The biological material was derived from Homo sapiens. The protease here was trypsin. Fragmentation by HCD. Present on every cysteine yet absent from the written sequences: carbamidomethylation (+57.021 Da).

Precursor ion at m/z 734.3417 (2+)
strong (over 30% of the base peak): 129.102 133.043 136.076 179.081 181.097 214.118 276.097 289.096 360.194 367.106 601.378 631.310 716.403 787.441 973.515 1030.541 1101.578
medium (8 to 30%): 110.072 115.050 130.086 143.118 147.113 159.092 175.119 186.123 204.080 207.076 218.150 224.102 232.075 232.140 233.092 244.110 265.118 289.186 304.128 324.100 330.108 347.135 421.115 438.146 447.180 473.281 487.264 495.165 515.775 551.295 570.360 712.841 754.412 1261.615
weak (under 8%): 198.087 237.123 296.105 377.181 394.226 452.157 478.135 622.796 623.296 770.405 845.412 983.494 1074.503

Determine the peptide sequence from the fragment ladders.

The neutral mass of the precursor (m/z 734.3417, 2+) is 1466.669 Da.

Reading the y ions from the C-terminus, with water plus a proton (19.018) as the start:
y1 175.119: +156.101 = R
y2 232.140: +57.021 = G
y3 360.194: +128.054 = Q
y4 473.281: +113.087 = L/I
y5 601.378: +128.097 = K
y6 716.403: +115.025 = D
y7 787.441: +71.038 = A
y8 973.515: +186.074 = W
y9 1030.541: +57.026 = G
y10 1101.578: +71.037 = A
y11 1261.615: +160.037 = C(+57.02)
Going from the last y ion to the whole peptide (MH+): 206.06 = Y with the terminal +43.01

b series, read from the N-terminus, starting from a proton (1.007):
b1 207.076: +206.069 = Y with the terminal +43.01
b2 367.106: +160.030 = C(+57.02)
b3 438.146: +71.040 = A
b4 495.165: +57.019 = G

The matched sequence, [Carbamyl]-YCAGWADKIQGR, has a theoretical mass of 1466.672 Da. These steps cannot tell L from I.

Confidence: 0.99
Fragment annotation:
133.04  immonium C(cam)
136.08  immonium Y
159.09  immonium W
175.12  y(1)
179.08  a(1)
204.08  int. CA-28
207.08  b(1)
232.08  int. CA
232.14  y(2)
289.10  int. CAG
360.19  y(3)
367.11  b(2)
394.23  y(7)^2
438.15  b(3)
473.28  y(4)
487.26  y(8)^2
495.17  b(4)
515.78  y(9)^2
551.30  y(10)^2
601.38  y(5)
622.80  y(11)-17^2
623.30  y(11)-17^2 13C
631.31  y(11)^2
716.40  y(6)
787.44  y(7)
973.52  y(8)
1030.54  y(9)
1101.58  y(10)
1261.62  y(11)